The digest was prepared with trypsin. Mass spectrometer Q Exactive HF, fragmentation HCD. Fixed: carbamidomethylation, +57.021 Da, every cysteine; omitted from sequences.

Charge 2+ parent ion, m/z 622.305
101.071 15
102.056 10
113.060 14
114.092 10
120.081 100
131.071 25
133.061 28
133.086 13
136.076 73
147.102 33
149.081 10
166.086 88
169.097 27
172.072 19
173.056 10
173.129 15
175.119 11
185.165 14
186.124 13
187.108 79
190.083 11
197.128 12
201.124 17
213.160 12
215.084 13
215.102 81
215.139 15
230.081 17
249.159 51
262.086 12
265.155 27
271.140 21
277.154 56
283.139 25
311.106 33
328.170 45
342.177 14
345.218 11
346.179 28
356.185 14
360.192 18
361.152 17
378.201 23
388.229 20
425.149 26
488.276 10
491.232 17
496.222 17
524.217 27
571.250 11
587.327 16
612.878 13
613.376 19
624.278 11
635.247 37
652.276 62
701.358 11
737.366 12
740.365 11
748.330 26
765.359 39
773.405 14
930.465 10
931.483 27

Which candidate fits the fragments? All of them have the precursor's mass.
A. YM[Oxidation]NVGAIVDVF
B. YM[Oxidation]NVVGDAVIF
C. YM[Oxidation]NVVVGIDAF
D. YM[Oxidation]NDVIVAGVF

A - YM[Oxidation]NVGAIVDVF. In terms of matched b and y ions, the counts are 7 for A, 4 for B, 4 for C and 4 for D.

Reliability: high
Ions assigned:
  166.086 y(1)
  265.155 y(2)
  311.106 b(2)
  425.149 b(3)
  524.217 b(4)
  652.276 b(6)
  765.359 b(7)
  361.152 b(3)-CH4SO
  635.247 b(6)-NH3
  701.358 b(7)-CH4SO
  748.330 b(7)-NH3
  496.222 a(4)
  624.278 a(6)
  737.366 a(7)
  271.140 internal NVG
  342.177 internal NVGA
  120.081 Imm-F
  136.076 Imm-Y